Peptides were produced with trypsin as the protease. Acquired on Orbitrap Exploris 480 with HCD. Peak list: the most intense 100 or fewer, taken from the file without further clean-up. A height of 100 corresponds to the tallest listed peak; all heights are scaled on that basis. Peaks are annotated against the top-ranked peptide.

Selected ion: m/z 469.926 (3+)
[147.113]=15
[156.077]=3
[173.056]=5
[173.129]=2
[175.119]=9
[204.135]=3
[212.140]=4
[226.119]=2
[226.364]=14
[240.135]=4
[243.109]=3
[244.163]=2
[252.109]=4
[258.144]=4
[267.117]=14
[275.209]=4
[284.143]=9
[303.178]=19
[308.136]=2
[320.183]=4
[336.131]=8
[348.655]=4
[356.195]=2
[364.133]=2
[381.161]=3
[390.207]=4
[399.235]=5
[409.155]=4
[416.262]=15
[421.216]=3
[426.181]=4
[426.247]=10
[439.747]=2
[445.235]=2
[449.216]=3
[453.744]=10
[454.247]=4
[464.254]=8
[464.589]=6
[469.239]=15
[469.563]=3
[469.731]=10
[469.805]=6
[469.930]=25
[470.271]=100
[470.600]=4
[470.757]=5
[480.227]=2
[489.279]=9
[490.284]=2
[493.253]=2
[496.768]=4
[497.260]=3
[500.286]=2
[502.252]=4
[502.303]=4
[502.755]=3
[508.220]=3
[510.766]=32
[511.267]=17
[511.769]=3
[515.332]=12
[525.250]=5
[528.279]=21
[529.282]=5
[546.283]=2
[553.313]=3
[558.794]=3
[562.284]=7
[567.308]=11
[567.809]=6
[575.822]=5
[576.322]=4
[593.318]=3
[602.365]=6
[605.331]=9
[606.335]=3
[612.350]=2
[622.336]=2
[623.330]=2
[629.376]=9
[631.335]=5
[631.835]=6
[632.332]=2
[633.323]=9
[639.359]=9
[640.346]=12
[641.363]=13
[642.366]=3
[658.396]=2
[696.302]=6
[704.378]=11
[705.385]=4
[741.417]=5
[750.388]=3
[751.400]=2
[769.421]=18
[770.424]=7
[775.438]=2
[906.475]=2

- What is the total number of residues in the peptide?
  It contains 11 residues.

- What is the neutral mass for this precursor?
  A neutral mass of 1406.756 Da follows from (m/z − 1.00728) × 3.

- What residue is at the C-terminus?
  The residue is lysine (K).

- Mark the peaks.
  510.766 → b8^2
469.930 → precursor^3
528.279 → b4
769.421 → b6
511.267 → b8^2+i
147.113 → y1
641.363 → b5
567.308 → b9^2
453.744 → b7^2
639.359 → y5
464.254 → precursor-17^3
770.424 → b6+i
567.809 → b9^2+i
464.589 → precursor-17^3+i
631.835 → b10^2+i
631.335 → b10^2
529.282 → b4+i
399.235 → b3
258.144 → y2-17
320.183 → y5^2
454.247 → b7^2+i
502.303 → y4
502.252 → b8-17^2
750.388 → y6-17
511.769 → b8^2+2i
642.366 → b5+i
558.794 → b9-17^2
502.755 → b8-17^2+i
500.286 → a4
632.332 → b10^2+2i
906.475 → b7
445.235 → b7-17^2
493.253 → internal LQHN
622.336 → y5-17
356.195 → internal NLQ

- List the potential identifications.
  #1 RIEELQHNLQK: probable, 90%

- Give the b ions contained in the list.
  b3, b4, b5, b6, b7, b8, b9 and b10.

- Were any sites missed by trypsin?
  Yes; the enzyme missed 1, after R1.

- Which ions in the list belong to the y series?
  y1, y4 and y5.